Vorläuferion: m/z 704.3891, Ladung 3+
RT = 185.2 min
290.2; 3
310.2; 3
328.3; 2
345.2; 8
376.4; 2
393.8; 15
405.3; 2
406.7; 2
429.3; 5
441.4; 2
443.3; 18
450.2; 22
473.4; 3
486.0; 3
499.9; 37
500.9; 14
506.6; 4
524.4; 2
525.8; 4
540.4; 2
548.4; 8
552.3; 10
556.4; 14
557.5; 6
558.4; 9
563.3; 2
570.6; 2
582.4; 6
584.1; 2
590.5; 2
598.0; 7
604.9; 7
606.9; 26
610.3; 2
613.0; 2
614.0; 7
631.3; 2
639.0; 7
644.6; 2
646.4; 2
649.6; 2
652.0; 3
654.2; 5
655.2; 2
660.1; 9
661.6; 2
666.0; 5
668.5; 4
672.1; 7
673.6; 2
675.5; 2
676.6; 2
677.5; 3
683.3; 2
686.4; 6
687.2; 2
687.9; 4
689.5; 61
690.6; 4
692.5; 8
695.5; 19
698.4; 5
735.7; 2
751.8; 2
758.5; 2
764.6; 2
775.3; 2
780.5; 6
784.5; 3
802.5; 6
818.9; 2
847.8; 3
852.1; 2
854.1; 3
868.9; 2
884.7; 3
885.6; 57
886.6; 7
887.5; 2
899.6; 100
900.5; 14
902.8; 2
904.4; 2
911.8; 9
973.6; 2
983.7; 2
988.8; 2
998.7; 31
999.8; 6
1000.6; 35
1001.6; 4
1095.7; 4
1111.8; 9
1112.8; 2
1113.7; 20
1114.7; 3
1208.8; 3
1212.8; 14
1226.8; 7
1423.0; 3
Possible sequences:
1. [+229.1629]-ISQMPVILTPLHFDRD | confident, 99%
Modified residues: a TMT 6/10/11-plex tag on the N-terminus; Chemical formula: C93[13C]4H156N23[15N]O26S; Explained intensity: 69%; Cleavages seen: 11 of 15; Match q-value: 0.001; From protein: GMP synthase [glutamine-hydrolyzing] (GMPS, P49915); Organism: Homo sapiens; Measured neutral mass: 2110.145 Da; Termini: one end was not made by the enzyme; Stretches of unproven order: I1-Q3, M4-P5, L11-H12
Peak annotations: 290.2: y2 | 345.2: y5^2 or b4^2 | 393.8: b5^2 | 405.3: y3 | 450.2: y7^2 | 499.9: b7^2 | 540.4: b3-18 | 552.3: y4 | 556.4: b8^2 | 558.4: b3 | 606.9: b9^2 | 614.0: y10^2 | 660.1: b15^3 | 689.5: b4 or y5 | 784.5: y6-18 | 802.5: y6 | 854.1: b13^2 | 885.6: b6 | 886.6: b6 isotope | 899.6: y7 | 900.5: y7 isotope | 911.8: b14^2 | 998.7: b7 | 999.8: b7 isotope | 1000.6: y8 | 1001.6: y8 isotope | 1095.7: y9-18 | 1111.8: b8 | 1112.8: b8 isotope | 1113.7: y9 | 1114.7: y9 isotope | 1208.8: y10-18 | 1212.8: b9 | 1226.8: y10

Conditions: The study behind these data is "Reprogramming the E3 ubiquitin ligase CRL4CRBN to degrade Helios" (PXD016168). This sample is of Homo sapiens origin. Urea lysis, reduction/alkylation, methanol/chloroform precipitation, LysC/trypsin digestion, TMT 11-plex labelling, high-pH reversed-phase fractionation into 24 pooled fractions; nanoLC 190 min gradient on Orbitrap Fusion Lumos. Conditions of this sample: run type: fraction series; strain: Jurkat; material: cells; health: T-cell acute lymphoblastic leukemia cell line; time: 4 hours; tmt channels: vehicle (DMSO) x3, ALV1 1 µM, ALV2 1 µM; fraction: 11. The protease used was trypsin. Run on Orbitrap Fusion Lumos, fragmented with CID. MS2 resolution: low (0.5 m/z tolerance).